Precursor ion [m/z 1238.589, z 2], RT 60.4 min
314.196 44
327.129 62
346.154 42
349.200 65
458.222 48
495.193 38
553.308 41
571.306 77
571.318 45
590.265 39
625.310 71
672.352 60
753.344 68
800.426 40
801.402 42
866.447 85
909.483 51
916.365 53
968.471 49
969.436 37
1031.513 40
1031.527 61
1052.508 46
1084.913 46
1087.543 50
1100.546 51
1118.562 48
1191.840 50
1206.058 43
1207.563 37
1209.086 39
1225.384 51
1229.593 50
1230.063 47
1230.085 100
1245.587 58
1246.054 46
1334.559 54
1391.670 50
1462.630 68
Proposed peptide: IDQTLTQDATGTMAYLQFEAMK - highly likely, 90%
Intensity explained: 39%
Cleavages seen: 9 of 21
Protein match: 3-isopropylmalate dehydratase large subunit (NEF87_000074, A0ABY6HMI2)
Residues: 60-81
Measured neutral mass: 2475.163 Da
Order taken from the database: I1-T4, D8-T10, G11-T12, A14-Y15, L16-Q17, F18-K22
Ions assigned:
314.196 44 none
327.129 62 none
346.154 42 none
349.200 65 none
458.222 48 b4
495.193 38 none
553.308 41 b5-H2O
571.306 77 b5
571.318 45 none
590.265 39 none
625.310 71 y5
672.352 60 b6
753.344 68 none
800.426 40 b7
801.402 42 none
866.447 85 y7
909.483 51 none
916.365 53 none
968.471 49 b9-H2O
969.436 37 b9-NH3
1031.513 40 none
1031.527 61 none
1052.508 46 none
1084.913 46 none
1087.543 50 b10
1100.546 51 y9
1118.562 48 none
1191.840 50 none
1206.058 43 none
1207.563 37 none
1209.086 39 none
1225.384 51 none
1229.593 50 parent-H2O++
1230.063 47 none
1230.085 100 parent-NH3++
1245.587 58 b12
1246.054 46 none
1334.559 54 none
1391.670 50 none
1462.630 68 none

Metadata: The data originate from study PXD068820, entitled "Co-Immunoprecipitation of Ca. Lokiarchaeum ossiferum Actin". The sample was obtained from Candidatus Lokiarchaeum ossiferum. Mild formaldehyde crosslinking, detergent lysis, anti-Lokiactin or IgG magnetic-bead IP; on-bead LysC/trypsin digestion, C18 StageTips; nanoLC (Aurora C18, 60 min gradient) on timsTOF HT in DDA-PASEF mode; FragPipe label-free quantification. The sample: material: formaldehyde-crosslinked cell lysate; treatment: anti-Lokiactin antibody pull-down; extract: immunoprecipitation, on-bead digest. For digestion, trypsin was used. Which instrument? timsTOF HT.